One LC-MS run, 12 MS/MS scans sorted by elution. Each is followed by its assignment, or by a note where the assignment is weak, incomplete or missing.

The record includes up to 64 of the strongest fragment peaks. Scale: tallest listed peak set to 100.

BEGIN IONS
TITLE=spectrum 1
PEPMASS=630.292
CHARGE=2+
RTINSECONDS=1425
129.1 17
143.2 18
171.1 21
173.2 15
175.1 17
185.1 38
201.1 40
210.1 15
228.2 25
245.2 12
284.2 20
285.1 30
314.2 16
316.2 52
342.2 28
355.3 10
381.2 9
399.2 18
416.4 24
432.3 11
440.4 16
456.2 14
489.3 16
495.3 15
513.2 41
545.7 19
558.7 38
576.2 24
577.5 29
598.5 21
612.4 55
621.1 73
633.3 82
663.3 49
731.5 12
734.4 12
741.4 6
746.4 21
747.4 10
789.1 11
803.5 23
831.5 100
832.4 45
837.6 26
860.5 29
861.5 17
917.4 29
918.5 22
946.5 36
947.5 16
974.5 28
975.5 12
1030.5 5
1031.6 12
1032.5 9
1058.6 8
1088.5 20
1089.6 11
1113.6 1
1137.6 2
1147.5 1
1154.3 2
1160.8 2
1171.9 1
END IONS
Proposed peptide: LGGGDDIYMYR
Reliability: 90%
Backbone bonds with an ion: 5 of 10
Peak labels: 621.1: precursor-H2O++, 285.1: b4+, 860.5: y6+, 228.2: b3+, 171.1: b2+, 143.2: a2+, 175.1: y1+, 861.5: y6+ isotope, 210.1: b3-H2O+

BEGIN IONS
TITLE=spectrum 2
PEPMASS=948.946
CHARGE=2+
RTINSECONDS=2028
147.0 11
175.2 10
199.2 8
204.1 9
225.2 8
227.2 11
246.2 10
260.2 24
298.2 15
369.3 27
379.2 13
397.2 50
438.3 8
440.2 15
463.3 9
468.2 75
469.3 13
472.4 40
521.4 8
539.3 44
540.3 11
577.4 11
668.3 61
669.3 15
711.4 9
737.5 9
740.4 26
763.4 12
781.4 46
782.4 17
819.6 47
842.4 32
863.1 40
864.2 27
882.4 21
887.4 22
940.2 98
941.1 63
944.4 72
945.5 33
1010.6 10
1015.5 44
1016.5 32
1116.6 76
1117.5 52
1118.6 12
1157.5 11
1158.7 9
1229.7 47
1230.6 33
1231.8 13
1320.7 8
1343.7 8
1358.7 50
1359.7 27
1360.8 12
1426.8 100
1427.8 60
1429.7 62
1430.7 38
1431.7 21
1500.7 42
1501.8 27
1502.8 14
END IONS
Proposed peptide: TASHAAELTAGFYNSSNR
Reliability: 99%
Backbone bonds with an ion: 14 of 17
Peak labels: 940.2: precursor-H2O++, 1116.6: y10+, 468.2: b5+, 944.4: y8+, 1429.7: y13+, 668.3: b7+, 1117.5: y10+ isotope, 397.2: b4+, 1358.7: y12+, 1229.7: y11+, 819.6: y15++, 781.4: b8+, 1015.5: y9+, 539.3: b6+, 1500.7: y14+, 863.1: y16++, 1430.7: y13+ isotope, 945.5: y8+ isotope, 1230.6: y11+ isotope, 1016.5: y9+ isotope, 369.3: a4+, 1359.7: y12+ isotope, 1501.8: y14+ isotope, 740.4: y6+, 260.2: b3+, 887.4: y7+, 882.4: b9+, 782.4: b8+ isotope, 440.2: a5+, 669.3: b7+ isotope, 469.3: b5+ isotope, 379.2: b4-H2O+, 763.4: b8-H2O+, 577.4: y5+, 1157.5: b12+, 540.3: b6+ isotope, 1010.6: b11+, 175.2: y1+, 463.3: y4+, 1158.7: b12+ isotope, 521.4: b6-H2O+, 1320.7: b13+

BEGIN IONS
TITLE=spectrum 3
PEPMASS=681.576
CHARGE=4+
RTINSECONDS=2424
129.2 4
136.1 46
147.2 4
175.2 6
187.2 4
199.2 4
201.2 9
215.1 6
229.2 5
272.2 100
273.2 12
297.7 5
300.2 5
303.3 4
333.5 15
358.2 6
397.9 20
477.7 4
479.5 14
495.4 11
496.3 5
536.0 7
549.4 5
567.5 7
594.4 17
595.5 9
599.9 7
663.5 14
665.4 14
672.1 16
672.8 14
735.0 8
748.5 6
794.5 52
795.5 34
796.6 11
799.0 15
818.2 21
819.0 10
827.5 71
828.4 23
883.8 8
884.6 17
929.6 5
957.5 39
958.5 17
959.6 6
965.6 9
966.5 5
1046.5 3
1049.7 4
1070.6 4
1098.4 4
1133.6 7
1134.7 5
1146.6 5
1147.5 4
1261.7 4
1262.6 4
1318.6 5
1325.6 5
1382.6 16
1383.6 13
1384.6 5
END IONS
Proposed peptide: RGAPIVAEYLGGAVNC[+57.0215]DAHHM[+15.9949]TDPR
Reliability: 90%
Backbone bonds with an ion: 9 of 24
Peak labels: 272.2: y2+, 827.5: y15++, 794.5: b8+, 136.1: immonium Y, 957.5: b9+, 795.5: b8+ isotope, 818.2: b23+++ or y15-H2O++, 397.9: b8++, 958.5: b9+ isotope, 594.4: b6+, 799.0: y14++, 333.5: b7++, 665.4: b7+, 479.5: b9++, 495.4: b5+, 965.6: y17++, 595.5: b6+ isotope, 883.8: y16++, 536.0: b10++, 175.2: y1+, 929.6: a9+, 297.7: b6++, 129.2: a1+, 1070.6: b10+

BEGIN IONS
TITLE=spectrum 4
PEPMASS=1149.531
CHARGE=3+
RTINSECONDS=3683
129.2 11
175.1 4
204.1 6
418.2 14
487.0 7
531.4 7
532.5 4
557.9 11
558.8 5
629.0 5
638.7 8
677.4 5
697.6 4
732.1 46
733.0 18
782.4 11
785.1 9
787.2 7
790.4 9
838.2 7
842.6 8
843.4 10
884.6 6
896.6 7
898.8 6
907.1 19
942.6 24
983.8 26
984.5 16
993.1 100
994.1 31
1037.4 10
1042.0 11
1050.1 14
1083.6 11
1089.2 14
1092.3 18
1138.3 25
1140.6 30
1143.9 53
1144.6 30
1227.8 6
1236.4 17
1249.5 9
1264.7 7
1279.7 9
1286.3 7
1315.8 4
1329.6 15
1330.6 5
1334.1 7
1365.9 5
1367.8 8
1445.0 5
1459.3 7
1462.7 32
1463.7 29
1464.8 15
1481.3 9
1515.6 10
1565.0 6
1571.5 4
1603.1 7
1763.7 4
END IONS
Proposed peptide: KDATAAGVYVHYYEDEATPTGTC[+57.0215]GVC[+57.0215]VLGGER
Reliability: 99%
Backbone bonds with an ion: 13 of 31
Peak labels: 993.1: b18++, 1143.9: precursor-H2O+++, 732.1: y14++, 1462.7: y14+, 1463.7: y14+ isotope, 942.6: b17++, 907.1: b16++, 1092.3: b20++, 1236.4: y22++, 418.2: y4+, 782.4: y15++, 1515.6: b28++, 790.4: y7+, 785.1: b14++, 1279.7: b24++, 638.7: b12++, 842.6: b15++, 531.4: y5+, 1264.7: y12+, 175.1: y1+, 1763.7: y17+

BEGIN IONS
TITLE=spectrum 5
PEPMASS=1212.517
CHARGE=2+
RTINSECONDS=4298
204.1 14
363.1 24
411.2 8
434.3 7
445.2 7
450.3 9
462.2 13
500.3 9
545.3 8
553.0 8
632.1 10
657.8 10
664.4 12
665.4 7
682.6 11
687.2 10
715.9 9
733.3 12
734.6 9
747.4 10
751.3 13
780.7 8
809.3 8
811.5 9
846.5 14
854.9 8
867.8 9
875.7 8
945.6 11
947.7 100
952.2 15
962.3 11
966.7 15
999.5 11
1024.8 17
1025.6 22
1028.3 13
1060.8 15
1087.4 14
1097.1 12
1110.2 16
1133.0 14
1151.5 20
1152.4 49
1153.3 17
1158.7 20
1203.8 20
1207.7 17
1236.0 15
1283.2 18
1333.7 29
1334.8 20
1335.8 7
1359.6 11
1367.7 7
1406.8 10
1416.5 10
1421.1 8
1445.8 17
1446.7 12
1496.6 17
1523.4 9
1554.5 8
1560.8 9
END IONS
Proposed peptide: C[+57.0215]SDVSTTIDSSLTM[+15.9949]VM[+15.9949]GDDMVK
Reliability: 90%
Other candidates: C[+57.0215]SDVSTTIDSSLTM[+15.9949]VMGDDM[+15.9949]VK (5%)
Backbone bonds with an ion: 9 of 21
Peak labels under the best match: 363.1: b3+, 1203.8: precursor-H2O++, 1158.7: y10+, 1496.6: b14-H2O+, 1445.8: y13+, 846.5: b8-H2O+, 751.3: b7+, 462.2: b4+, 664.4: y6+, 1446.7: y13+ isotope, 733.3: b7-H2O+, 811.5: y7+, 1560.8: y14+, 445.2: b4-NH3+, 1367.7: b13+, 434.3: a4+

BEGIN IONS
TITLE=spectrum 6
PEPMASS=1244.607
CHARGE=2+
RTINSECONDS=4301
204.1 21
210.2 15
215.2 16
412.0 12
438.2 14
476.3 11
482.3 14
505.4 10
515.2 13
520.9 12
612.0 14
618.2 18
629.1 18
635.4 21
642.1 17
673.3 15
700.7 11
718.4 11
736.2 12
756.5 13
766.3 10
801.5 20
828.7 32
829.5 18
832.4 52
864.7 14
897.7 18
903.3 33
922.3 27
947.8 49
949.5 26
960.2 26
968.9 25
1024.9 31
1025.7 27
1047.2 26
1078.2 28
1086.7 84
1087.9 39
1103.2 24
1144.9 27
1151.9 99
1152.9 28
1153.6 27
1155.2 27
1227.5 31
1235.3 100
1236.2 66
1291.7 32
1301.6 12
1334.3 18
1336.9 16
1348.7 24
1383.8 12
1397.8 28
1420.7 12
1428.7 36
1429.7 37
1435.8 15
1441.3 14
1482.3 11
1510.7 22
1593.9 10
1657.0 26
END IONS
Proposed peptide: VSNMTIWGNHSTTQVPDFLNAR
Reliability: 90%
Backbone bonds with an ion: 5 of 21
Peak labels: 1235.3: precursor-H2O++, 1151.9: y20++, 832.4: y7+ or b7+, 1429.7: b13+, 1227.5: b11+, 922.3: y16++, 1657.0: y15+ or b15+, 1348.7: y12+, 618.2: a6+, 515.2: b5-H2O+, 718.4: y6-NH3+, 505.4: a5+

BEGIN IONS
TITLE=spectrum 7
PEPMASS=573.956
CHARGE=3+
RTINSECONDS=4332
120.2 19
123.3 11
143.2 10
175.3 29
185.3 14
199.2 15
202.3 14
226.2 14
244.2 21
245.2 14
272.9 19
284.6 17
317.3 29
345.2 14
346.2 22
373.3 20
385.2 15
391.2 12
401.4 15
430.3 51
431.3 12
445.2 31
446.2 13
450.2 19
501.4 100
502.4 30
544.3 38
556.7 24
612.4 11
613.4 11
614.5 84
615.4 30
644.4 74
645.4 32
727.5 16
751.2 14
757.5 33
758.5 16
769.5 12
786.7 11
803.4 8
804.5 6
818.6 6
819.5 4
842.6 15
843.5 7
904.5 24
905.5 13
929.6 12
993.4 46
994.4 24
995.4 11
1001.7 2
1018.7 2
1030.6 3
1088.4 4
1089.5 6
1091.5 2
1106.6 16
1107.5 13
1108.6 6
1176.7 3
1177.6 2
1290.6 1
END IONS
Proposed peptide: C[+57.0215]GQVVSC[+57.0215]SDILALAAR
Reliability: 99%
Backbone bonds with an ion: 11 of 15
Peak labels: 501.4: y5+, 614.5: y6+, 430.3: y4+, 993.4: b9+, 544.3: b5+, 445.2: b4+, 615.4: y6+ isotope, 502.4: y5+ isotope, 317.3: y3+, 175.3: y1+, 994.4: b9+ isotope, 346.2: b3+, 272.9: b5++, 727.5: y7+, 1106.6: b10+, 842.6: y8+, 446.2: b4+ isotope, 1107.5: b10+ isotope, 431.3: y4+ isotope, 929.6: y9+, 843.5: y8+ isotope, 1089.5: b10-NH3+, 1176.7: y11+, 1177.6: y11+ isotope, 1290.6: b12+

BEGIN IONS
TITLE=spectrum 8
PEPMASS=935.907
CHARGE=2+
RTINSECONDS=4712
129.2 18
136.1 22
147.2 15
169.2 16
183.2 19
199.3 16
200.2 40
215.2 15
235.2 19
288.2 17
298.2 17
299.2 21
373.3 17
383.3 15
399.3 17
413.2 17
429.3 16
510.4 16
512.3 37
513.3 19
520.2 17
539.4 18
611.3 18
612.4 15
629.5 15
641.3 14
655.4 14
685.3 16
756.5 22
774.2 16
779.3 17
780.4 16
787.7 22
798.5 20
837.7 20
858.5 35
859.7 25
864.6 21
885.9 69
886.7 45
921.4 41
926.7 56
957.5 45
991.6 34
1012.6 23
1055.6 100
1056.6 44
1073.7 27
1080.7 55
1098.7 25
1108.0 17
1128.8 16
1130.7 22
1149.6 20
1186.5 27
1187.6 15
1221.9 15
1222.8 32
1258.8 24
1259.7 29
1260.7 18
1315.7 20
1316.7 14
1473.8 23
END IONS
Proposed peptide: FSASYEMPGFLMSEM[+15.9949]K
Reliability: 80%
Other candidates: FSASYEMPGFLM[+15.9949]SEMK (5%)
Peak labels under the best match: 1055.6: y9+, 926.7: precursor-H2O++, 1056.6: y9+ isotope, 1186.5: y10+, 136.1: immonium Y, 798.5: b7-H2O+, 1315.7: y11+, 235.2: b2+, 129.2: y1-H2O+, 288.2: b3-H2O+, 685.3: b6+, 510.4: y4+, 1187.6: y10+ isotope, 147.2: y1+, 1316.7: y11+ isotope, 641.3: y5+

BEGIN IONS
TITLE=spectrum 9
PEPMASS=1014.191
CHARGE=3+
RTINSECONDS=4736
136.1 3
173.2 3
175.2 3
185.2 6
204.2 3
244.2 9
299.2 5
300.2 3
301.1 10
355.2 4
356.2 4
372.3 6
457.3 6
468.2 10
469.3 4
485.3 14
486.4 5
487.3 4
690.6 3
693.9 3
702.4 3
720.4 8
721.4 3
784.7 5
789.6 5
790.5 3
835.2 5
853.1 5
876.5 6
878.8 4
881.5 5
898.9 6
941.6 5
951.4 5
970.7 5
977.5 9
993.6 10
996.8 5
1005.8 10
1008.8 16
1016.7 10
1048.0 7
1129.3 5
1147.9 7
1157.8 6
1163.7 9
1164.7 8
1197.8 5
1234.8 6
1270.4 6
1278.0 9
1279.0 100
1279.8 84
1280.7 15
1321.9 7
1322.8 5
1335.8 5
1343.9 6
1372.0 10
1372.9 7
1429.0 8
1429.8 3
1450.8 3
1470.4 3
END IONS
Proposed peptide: IANGEPSDLIC[+57.0215]DRPISVLLTSSGTSGGVPK
Reliability: 90%
Backbone bonds with an ion: 11 of 29
Peak labels: 1279.0: y25++, 485.3: b5+, 1372.0: y27++, 468.2: b5-NH3+, 993.6: b10-NH3+, 977.5: y11+, 244.2: y2+, 1429.0: y28++, 876.5: y10+, 185.2: b2+, 457.3: y5+, 1129.3: y22++, 299.2: b3+, 789.6: y9+, 486.4: b5+ isotope, 878.8: y18++, 469.3: b5-NH3+ isotope, 790.5: y9+ isotope, 702.4: y8+

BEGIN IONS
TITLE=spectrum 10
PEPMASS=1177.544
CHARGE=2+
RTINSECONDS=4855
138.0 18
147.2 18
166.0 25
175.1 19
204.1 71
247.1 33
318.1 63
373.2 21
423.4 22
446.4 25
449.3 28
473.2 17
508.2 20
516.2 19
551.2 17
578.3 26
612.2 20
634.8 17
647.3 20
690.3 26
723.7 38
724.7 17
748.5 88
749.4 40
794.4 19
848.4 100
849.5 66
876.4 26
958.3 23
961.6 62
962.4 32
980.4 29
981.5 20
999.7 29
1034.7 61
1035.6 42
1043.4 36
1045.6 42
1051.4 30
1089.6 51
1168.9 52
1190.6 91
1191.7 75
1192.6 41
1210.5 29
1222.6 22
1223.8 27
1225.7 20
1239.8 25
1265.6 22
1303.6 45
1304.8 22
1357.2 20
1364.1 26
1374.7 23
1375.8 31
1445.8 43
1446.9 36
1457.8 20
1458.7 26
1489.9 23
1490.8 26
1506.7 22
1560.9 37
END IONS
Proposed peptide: VM[+15.9949]AMESEADALTQIGTDELEGK
Reliability: 98%
Backbone bonds with an ion: 15 of 21
Peak labels: 848.4: y8+, 1190.6: y11+, 1191.7: y11+ isotope, 204.1: y2+, 849.5: y8+ isotope, 318.1: b3+, 961.6: y9+, 1168.9: precursor-H2O++, 1089.6: y10+, 1303.6: y12+, 1560.9: y15+, 247.1: b2+, 962.4: y9+ isotope, 1051.4: b10+, 980.4: b9+, 449.3: b4+, 690.3: y6+, 578.3: b5+, 446.4: y4+, 1374.7: y13+, 1304.8: y12+ isotope, 1265.6: b12+, 1506.7: b14+, 981.5: b9+ isotope, 647.3: b6-H2O+, 794.4: b7+, 147.2: y1+

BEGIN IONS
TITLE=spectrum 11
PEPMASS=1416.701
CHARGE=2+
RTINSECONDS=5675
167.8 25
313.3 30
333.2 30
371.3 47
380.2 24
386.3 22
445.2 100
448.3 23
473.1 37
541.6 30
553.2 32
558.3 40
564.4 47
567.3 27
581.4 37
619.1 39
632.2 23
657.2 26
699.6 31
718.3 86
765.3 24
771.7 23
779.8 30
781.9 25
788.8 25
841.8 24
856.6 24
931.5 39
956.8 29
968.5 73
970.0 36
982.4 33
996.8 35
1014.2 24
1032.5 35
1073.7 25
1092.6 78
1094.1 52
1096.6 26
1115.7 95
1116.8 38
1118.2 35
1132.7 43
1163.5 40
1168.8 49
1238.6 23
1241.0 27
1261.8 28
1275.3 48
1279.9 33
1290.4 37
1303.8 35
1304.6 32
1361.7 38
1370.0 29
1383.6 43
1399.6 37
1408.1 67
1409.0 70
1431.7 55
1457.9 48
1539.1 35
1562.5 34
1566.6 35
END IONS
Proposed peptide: GPLSLISQSQNLYQSTFSYC[+57.0215]LPNSK
Reliability: 90%
Backbone bonds with an ion: 9 of 24
Peak labels: 445.2: y4+, 1115.7: y9+, 718.3: y6+, 968.5: y8+, 1431.7: y12+, 558.3: y5+, 1116.8: y9+ isotope, 581.4: b6+, 1303.8: y11+, 1304.6: y11+ isotope, 1238.6: b12+

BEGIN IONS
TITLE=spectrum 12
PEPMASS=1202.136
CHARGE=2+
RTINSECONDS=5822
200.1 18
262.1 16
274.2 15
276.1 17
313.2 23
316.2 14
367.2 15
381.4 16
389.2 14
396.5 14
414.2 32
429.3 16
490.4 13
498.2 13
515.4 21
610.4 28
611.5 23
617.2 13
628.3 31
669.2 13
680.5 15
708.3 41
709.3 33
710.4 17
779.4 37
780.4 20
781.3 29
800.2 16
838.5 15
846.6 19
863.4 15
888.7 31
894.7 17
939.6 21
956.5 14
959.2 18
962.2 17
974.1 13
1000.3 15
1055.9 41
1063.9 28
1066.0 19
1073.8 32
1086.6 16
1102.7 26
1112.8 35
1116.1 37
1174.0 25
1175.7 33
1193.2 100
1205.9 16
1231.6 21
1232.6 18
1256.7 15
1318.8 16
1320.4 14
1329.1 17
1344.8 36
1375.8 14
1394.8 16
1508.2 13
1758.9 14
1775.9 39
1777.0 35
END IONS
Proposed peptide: QAITLTPGNYIEAQNWLTITR
Reliability: 98%
Backbone bonds with an ion: 10 of 20
Peak labels: 1193.2: precursor-H2O++, 708.3: b7-NH3+, 1775.9: y15+, 1344.8: y11+, 1777.0: y15+ isotope, 414.2: b4+, 888.7: y15++, 628.3: b6+, 610.4: b6-H2O+, 1102.7: y9+, 313.2: b3+, 1231.6: y10+, 200.1: b2+, 1232.6: y10+ isotope, 276.1: y2+, 1758.9: y15-NH3+, 389.2: y3+, 490.4: y4+

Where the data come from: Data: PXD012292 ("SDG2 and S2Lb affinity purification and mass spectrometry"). The sample comes from Arabidopsis thaliana. Affinity purification-mass spectrometry was used to identify proteins interacting with the Arabidopsis histone H3K4 methyltransferase SDG2 and the COMPASS-like subunit S2Lb. Immunoprecipitates from myc-SDG2 and S2Lb-GFP expressing seedlings were compared with wild-type seedling controls across biological replicates. Anti-GFP or anti-MYC trap immunoprecipitation from 10-day-old seedlings in modified RIPA buffer; single SDS-PAGE gel slice, in-gel trypsin/LysC digestion; nanoLC C18 100-min gradient on Orbitrap Fusion, HCD MS/MS in ion trap. Experimental condition: material: seedlings; time: 10 days old. Protease: trypsin. The experiment used Orbitrap Fusion as its mass spectrometer. Fragment masses are of low resolution, good to about 0.5 m/z.